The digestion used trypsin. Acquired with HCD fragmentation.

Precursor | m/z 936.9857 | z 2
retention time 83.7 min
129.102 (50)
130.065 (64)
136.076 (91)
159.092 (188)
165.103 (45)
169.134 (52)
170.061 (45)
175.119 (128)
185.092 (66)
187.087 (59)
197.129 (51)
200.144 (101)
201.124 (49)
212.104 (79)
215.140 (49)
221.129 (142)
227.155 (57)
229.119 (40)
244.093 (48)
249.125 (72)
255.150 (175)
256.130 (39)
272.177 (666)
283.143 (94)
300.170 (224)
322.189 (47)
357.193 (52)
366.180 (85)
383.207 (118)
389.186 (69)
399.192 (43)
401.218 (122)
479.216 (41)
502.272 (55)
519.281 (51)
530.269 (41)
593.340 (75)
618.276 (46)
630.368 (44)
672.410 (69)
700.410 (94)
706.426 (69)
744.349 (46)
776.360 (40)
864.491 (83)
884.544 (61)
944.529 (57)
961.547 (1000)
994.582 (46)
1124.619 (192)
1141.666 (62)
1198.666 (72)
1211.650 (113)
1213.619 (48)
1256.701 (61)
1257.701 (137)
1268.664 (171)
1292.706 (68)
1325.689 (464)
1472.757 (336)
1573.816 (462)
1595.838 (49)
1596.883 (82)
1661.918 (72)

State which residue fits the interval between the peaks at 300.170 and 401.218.
The separation is 101.048, consistent with threonine (T) at residue mass 101.048.

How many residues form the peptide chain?
It has 17 residues.

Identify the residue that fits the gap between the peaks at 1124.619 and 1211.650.
Difference 87.031, in line with serine (S) (residue mass 87.032).

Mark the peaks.
175.12 = y1 +R; 322.19 = y2 +F; 593.34 = y5 +SAL; 706.43 = y6 +L; 864.49 = y8 +GT; 961.55 = y9 +P; 1124.62 = y10 +Y; 1211.65 = y11 +S; 1268.66 = y12 +G; 1325.69 = y13 +G; 1472.76 = y14 +F; 1573.82 = y15 +T; 300.17 = b2 +WI; 401.22 = b3 +T; 944.53 = y9-NH3; 383.21 = b3-H2O; 530.27 = b4-H2O; 272.18 = a2; 197.13 = IT-H2O internal; 201.12 = LS internal; 215.14 = IT internal; 221.13 = TF-CO internal; 249.13 = TF internal; 256.13 = PGT internal; 136.08 = imm(Y); 159.09 = imm(W)

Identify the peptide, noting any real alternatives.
{"WITFGGSYPGTLSALFR": "confident, 99%"}